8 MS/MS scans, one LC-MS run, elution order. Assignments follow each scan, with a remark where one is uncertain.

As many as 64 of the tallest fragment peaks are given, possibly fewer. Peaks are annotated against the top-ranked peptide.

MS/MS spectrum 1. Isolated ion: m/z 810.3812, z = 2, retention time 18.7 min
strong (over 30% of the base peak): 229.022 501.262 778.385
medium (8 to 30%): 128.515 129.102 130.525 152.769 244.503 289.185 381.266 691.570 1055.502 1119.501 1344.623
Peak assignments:
y1-H2O+ 129.102
y3+ 289.185
y5+ 501.262
precursor-CH4SO++ 778.385
b10-CH4SO+ 1055.502
b10+ 1119.501
y13+ 1344.623
Proposed peptide: KM[Oxidation]LGGDEEKDPDAAK
Confidence: 60%
Alternative assignments: anything else [40%]

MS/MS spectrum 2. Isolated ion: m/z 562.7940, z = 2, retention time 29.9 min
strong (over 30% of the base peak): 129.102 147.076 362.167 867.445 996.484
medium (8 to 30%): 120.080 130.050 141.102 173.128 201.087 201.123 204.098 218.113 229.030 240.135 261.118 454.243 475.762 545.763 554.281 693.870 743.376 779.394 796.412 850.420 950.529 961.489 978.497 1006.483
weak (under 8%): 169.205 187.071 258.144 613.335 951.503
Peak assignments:
imm(F) 120.080
y1-NH3+ 130.050
y1+ 147.076
y2-NH3+ 201.087
y2+ 218.113
b2-H2O+ 240.135
b2+ 258.144
b7++ 454.243
precursor-NH3++ 554.281
b5+ 613.335
b6-NH3+ 743.376
y6+ 796.412
y7-NH3+ 850.420
y7+ 867.445
b8-NH3+ 961.489
y8+ 996.484
Proposed peptide: KEAQRFFAQ
Confidence: 99%

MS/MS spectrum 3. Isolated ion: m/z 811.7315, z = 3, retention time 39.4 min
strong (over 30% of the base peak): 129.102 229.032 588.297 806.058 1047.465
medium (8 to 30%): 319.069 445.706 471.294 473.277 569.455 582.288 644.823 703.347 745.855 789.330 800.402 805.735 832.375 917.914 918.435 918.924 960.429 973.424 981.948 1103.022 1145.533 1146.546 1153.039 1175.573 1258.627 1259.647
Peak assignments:
b4+ 471.294
y4+ 473.277
y10++ 588.297
y11++ 644.823
y6+ 703.347
y13++ 745.855
precursor-H2O+++ 805.735
precursor-NH3+++ 806.058
y7+ 832.375
y16++ 917.914
y8+ 960.429
y17-NH3++ 973.424
y17++ 981.948
y9+ 1047.465
b10+ 1145.533
y20++ 1153.039
y10+ 1175.573
b11+ 1258.627
Proposed peptide: KTQIQSQESDLKSQEDDLNRA
Confidence: 99%

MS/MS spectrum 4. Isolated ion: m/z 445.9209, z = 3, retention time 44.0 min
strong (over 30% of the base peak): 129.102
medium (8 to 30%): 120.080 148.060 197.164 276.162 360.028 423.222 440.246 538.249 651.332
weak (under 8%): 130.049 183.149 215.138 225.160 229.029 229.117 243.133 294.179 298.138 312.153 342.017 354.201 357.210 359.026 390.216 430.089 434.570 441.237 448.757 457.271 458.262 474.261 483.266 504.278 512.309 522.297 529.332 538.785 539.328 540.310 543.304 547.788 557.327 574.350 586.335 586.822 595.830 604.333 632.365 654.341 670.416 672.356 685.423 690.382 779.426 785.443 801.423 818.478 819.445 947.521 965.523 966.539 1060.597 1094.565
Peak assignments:
imm(F) 120.080
y1-H2O+ 130.049
y1+ 148.060
int IE-CO 215.138
b2-NH3+ 225.160
int LD 229.117
int IE 243.133
b3-NH3+ 354.201
int KLD 357.210
y6++ 390.216
y3+ 423.222
precursor-NH3+++ 440.246
b4-NH3+ 441.237
b8-NH3++ 448.757
b8++ 457.271
b4+ 458.262
y8-H2O++ 474.261
y8++ 483.266
int KLDF 504.278
b9-NH3++ 522.297
a5+ 529.332
y4+ 538.249
y9-H2O++ 538.785
y9++ 547.788
b5+ 557.327
b10-NH3++ 586.335
y10++ 604.333
y5+ 651.332
b6+ 685.423
y6+ 779.426
y8-H2O+ 947.521
y8+ 965.523
b9+ 1060.597
y9+ 1094.565
Proposed peptide: KIESVKLDFKE
Confidence: 99%

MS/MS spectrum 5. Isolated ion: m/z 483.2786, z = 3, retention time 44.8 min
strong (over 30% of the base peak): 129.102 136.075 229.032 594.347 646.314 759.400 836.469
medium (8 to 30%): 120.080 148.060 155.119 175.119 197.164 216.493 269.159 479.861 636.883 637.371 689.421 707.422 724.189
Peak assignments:
b2++ 129.102
imm(Y) 136.075
y1+ 148.060
b10++ 594.347
y5+ 646.314
y6+ 759.400
Proposed peptide: KKLVGYLDRNLE
Confidence: 90%

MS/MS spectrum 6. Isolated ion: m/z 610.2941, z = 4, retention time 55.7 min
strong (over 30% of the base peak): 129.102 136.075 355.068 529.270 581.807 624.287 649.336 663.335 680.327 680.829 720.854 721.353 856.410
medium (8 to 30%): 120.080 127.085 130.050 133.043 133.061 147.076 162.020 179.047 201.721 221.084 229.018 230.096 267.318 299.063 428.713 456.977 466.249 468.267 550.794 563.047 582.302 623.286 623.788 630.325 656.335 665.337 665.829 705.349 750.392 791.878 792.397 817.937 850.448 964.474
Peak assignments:
imm(F) 120.080
imm(C(cam)) 133.043
imm(Y) 136.075
y7++ 428.713
y4+ 529.270
b10++ 581.807
y5+ 630.325
b11++ 663.335
b13++ 791.878
y7+ 856.410
Proposed peptide: KIC[Carbamidomethyl]EGFRASLYPC[Carbamidomethyl]PETPQER
Confidence: 90%

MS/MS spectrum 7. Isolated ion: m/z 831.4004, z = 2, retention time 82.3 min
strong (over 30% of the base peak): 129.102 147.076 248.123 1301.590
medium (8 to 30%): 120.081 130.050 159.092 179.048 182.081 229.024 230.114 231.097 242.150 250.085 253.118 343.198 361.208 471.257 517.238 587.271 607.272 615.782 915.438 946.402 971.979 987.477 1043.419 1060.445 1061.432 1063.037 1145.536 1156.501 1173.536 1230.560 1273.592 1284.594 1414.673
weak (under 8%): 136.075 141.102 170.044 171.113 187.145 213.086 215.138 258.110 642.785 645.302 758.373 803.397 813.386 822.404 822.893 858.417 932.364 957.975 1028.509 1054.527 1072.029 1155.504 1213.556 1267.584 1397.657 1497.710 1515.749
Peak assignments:
y1-NH3+ 130.050
y1+ 147.076
imm(W) 159.092
int LG 171.113
int LT-CO 187.145
int LT 215.138
y2-H2O+ 230.114
y2-NH3+ 231.097
int LGA 242.150
y2+ 248.123
y3-H2O+ 343.198
y3+ 361.208
y5-H2O+ 471.257
b4+ 517.238
b9++ 587.271
b10-NH3++ 607.272
b10++ 615.782
b11-NH3++ 642.785
b5+ 645.302
b13++ 758.373
precursor-H2O++ 822.404
precursor-NH3++ 822.893
b7+ 946.402
b8-NH3+ 1043.419
b8+ 1060.445
y10+ 1145.536
b9-H2O+ 1155.504
b9-NH3+ 1156.501
b9+ 1173.536
b10+ 1230.560
a11+ 1273.592
b11+ 1301.590
b12-NH3+ 1397.657
b12+ 1414.673
b13-H2O+ 1497.710
b13+ 1515.749
Proposed peptide: KIC[Carbamidomethyl]DQWDNLGALTQ
Confidence: 99%

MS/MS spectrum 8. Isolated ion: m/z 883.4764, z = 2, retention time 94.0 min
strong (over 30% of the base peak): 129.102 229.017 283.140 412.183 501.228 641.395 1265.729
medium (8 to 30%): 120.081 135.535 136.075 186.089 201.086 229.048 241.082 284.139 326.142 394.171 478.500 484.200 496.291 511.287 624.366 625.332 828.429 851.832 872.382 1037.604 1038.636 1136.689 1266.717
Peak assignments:
y2-H2O+ 201.086
int PGQ 283.140
int PW 284.139
int EPGQ 412.183
y5-NH3+ 484.200
int PWIV 496.291
y5+ 501.228
b5-NH3+ 511.287
b6-NH3+ 624.366
int PWIVE 625.332
b6+ 641.395
b9+ 1037.604
b10+ 1136.689
b11+ 1265.729
Proposed peptide: KTLANLPWIVEPGQEA
Confidence: 90%

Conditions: Sample from Homo sapiens. The sample: material: frontal cortex; clinical group: Alzheimer's disease. Proteolysis was carried out with Lys-N. Acquired on Orbitrap Eclipse with HCD.